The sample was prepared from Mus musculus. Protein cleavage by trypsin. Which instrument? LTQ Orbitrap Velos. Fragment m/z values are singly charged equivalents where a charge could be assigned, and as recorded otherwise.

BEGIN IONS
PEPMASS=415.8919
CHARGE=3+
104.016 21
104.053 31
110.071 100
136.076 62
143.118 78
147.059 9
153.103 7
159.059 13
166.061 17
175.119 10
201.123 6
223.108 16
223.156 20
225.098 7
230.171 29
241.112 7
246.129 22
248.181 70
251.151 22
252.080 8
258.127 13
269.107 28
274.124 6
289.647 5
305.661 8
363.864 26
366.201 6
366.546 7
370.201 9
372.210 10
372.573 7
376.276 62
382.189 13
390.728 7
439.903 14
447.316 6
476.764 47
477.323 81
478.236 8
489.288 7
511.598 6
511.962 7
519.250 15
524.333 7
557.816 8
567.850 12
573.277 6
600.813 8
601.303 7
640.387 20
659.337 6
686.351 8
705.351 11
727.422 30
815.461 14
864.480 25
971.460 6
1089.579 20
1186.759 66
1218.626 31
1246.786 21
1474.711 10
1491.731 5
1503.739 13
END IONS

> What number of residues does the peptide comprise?
Length: 8 residues.

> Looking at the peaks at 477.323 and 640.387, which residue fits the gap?
They sit 163.064 apart, and that matches tyrosine (Y) (residue mass 163.063).

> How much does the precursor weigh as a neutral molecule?
From (m/z − 1.00728) × 3 we get 1244.654 Da.

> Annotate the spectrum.
376.276 -> y1 +K(tmt); 477.323 -> y2 +T; 640.387 -> y3 +Y; 727.422 -> y4 +S; 864.480 -> y5 +H; 489.288 -> y6²⁺ +I; 557.816 -> y7²⁺ +H; 372.210 -> y7³⁺; 269.107 -> b2 +MH; 382.189 -> b3 +I; 519.250 -> b4 +H; 241.112 -> a2; 104.053 -> imm. M; 110.071 -> imm. H; 136.076 -> imm. Y; 230.171 -> tag ion

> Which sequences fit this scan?
1) MHIHSYTK(tmt)	almost certain